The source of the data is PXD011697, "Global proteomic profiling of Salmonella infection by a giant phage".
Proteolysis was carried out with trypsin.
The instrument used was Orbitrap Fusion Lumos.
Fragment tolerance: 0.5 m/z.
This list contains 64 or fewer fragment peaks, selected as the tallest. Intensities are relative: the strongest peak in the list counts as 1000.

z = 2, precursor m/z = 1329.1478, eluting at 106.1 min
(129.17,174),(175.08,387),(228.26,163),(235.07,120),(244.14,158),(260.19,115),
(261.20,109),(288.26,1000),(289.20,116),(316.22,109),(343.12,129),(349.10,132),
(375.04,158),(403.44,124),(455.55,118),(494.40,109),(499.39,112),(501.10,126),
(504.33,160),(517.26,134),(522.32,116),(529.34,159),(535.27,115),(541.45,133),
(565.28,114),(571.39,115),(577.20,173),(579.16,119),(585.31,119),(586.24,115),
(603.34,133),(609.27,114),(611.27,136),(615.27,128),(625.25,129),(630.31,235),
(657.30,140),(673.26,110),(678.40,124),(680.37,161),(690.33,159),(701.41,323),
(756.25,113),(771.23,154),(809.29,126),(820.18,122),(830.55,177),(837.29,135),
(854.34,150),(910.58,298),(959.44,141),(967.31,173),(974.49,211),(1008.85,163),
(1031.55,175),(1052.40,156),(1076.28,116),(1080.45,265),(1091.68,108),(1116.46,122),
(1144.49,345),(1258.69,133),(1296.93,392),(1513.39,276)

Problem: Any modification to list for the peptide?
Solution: Yes, the peptide bears oxidation on M7.

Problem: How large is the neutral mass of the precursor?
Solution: 2656.281 Da, obtained as 2 × (m/z − 1.00728).

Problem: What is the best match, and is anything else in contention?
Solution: SFNLDLM[Oxidation]HGLPDQTLEEALNDLR 0.99

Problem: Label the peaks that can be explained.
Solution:
175.08 y1
235.07 b2
288.26 y2
349.10 b3
517.26 y4
577.20 b5
630.31 y5
673.26 b6-NH3
690.33 b6
701.41 y6
809.29 a7
830.55 y7
837.29 b7
959.44 y8
974.49 b8
1031.55 b9
1116.46 a10
1144.49 b10

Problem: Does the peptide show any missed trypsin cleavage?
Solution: Missed sites: 0.

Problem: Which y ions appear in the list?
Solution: y1, y2, y4, y5, y6, y7 and y8.

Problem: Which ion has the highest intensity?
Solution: That peak, m/z 288.26, is y2: the last 2 residues (LR), charge 1+.

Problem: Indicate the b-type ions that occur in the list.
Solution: b2, b3, b5, b6, b7, b8, b9 and b10.